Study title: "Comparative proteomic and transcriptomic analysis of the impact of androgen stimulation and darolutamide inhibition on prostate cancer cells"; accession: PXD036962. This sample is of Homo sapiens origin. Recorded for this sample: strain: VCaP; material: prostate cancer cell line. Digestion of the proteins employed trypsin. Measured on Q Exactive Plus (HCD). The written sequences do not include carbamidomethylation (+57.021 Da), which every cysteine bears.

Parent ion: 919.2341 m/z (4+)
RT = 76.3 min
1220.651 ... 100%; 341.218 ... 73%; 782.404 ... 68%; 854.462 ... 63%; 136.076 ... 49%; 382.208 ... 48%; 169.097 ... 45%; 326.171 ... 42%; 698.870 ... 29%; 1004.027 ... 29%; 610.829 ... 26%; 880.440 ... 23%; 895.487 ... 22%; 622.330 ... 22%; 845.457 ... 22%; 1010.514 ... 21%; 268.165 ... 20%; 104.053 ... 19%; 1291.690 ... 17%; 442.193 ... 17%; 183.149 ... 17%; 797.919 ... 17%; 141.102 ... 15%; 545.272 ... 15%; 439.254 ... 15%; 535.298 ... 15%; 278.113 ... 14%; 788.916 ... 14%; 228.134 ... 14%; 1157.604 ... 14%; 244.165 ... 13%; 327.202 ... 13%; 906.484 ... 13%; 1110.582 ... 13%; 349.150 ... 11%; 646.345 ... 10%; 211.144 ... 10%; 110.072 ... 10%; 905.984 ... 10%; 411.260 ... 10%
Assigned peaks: 244.165 -> y2, 341.218 -> y3, 782.404 -> y8, 895.487 -> y9, 1010.514 -> y10, 1220.651 -> y12, 610.829 -> y12^2+, 1291.690 -> y13, 646.345 -> y13^2+, 228.134 -> b2, 327.202 -> b3, 535.298 -> b5, 622.330 -> b6, 1157.604 -> b11, 698.870 -> b14^2+, 797.919 -> b16^2+, 854.462 -> b17^2+, 1004.027 -> b20^2+, 1110.582 -> b22^2+, 788.916 -> b16-H2O^2+, 845.457 -> b17-H2O^2+, 141.102 -> internal PA-CO, 169.097 -> internal PA, 183.149 -> internal PL-CO, 211.144 -> internal PL, 268.165 -> internal PAV, 278.113 -> internal NY, 326.171 -> internal PLD, 349.150 -> internal NYA, 382.208 -> internal PAVN, 439.254 -> internal PLDL, 442.193 -> internal PGSAE, 545.272 -> internal PAVNY, 104.053 -> immonium M, 110.072 -> immonium H, 136.076 -> immonium Y
Call: NLVAHSPLTSHPAAPTLMPAVNYAPLDLPGSAEPPK
Confidence: 0.90
Chemical formula: C166H261N43O49S | Error: +2.7 ppm | Share of listed intensity explained: 95% | Cleavages seen: 17 of 35 | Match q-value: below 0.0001 | Species: Homo sapiens | Measured neutral mass: 3672.907 Da | Residues whose order the peaks leave open: N1-L2, A4-H5, P7-H11, P12-A14, P15-T16, M18-A20, V21-N22, P25-L26, P29-E33, P35-K36